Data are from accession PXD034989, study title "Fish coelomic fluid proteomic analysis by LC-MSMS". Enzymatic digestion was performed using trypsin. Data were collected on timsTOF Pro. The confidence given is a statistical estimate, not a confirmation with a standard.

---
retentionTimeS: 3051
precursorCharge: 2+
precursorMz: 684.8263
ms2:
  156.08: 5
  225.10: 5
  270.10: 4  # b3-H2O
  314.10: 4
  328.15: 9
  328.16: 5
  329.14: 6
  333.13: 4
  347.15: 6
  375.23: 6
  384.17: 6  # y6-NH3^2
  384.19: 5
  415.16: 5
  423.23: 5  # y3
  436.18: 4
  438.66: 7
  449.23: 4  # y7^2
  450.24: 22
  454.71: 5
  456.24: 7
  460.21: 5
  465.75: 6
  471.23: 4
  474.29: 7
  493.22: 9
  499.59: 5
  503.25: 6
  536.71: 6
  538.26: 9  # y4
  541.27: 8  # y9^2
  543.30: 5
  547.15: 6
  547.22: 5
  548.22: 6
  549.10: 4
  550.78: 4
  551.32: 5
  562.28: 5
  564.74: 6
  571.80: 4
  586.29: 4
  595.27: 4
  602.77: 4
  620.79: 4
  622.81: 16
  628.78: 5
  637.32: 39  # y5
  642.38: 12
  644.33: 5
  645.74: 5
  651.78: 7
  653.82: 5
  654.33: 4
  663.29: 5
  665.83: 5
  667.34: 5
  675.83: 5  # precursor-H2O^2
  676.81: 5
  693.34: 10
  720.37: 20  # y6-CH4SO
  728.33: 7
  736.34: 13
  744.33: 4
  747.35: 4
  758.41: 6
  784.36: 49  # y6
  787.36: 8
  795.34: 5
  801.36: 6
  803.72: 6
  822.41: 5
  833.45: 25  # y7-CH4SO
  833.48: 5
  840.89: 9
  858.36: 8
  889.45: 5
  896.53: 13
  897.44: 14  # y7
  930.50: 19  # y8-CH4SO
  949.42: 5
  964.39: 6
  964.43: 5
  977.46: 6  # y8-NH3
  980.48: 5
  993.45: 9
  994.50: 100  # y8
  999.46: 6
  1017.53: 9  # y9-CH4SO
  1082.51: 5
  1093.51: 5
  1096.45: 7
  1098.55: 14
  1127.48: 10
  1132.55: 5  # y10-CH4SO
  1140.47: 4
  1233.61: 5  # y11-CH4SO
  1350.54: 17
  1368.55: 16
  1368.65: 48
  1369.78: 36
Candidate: ATDSPLM[Oxidation]VDTFR (about even); ATDSPIM[Oxidation]VDTFR (about even)